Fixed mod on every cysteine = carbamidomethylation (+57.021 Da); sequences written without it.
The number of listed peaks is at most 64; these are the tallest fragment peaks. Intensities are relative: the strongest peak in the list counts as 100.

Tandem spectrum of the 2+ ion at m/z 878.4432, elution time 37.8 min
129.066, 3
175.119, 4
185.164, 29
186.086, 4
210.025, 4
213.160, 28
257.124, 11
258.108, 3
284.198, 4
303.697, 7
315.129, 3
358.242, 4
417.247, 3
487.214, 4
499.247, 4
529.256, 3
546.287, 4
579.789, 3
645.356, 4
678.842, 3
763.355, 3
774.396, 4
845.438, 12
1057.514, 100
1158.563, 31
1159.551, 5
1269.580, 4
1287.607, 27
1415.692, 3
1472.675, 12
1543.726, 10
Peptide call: IVAGQETPDAEVEEIR 0.99
Chemical formula: C74H122N20O29; Theoretical neutral mass: 1754.8687 Da; Intensity explained: 90%; Backbone bonds with an ion: 11 of 15; Taxon: Amycolatopsis mediterranei; Precursor neutral mass: 1754.872 Da; Order taken from the database: I1-V2, G4-Q5, P8-D9, E14-I15
Fragment ions: 1057.514: y9+; 1158.563: y10+; 185.164: a2+; 213.160: b2+; 1287.607: y11+; 1472.675: y13+; 845.438: y7+; 257.124: int. AGQ; 1543.726: y14+; 175.119: y1+; 546.287: y4+; 645.356: y5+; 186.086: int. GQ; 284.198: b3+; 1269.580: y11-H2O+; 774.396: y6+; 129.066: int. AG; 579.789: y10++; 258.108: int. QE; 315.129: int. GQE; 529.256: y9++; 763.355: y14-H2O++; 417.247: y3+

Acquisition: The sample under study is from Amycolatopsis mediterranei S699. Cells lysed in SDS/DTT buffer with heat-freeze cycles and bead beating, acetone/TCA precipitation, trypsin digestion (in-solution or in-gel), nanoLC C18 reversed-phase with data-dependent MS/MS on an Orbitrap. Sample details: material: cells. The enzyme used for digestion was trypsin. Instrument for these spectra: Q Exactive.